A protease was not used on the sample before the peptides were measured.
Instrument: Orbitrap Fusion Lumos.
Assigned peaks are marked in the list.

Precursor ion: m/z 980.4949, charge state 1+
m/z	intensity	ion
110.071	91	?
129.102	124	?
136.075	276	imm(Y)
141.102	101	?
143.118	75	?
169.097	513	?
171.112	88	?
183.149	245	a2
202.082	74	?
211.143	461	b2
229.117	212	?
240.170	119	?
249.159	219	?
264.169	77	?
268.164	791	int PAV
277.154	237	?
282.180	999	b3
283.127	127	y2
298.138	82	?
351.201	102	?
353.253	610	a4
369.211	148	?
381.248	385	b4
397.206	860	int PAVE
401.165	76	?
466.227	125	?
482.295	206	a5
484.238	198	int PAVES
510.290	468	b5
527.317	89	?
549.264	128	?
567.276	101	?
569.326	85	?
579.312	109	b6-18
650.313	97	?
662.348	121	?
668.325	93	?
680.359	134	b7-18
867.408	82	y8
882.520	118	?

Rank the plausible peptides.
1. LPAVESTTY (prob. 99%)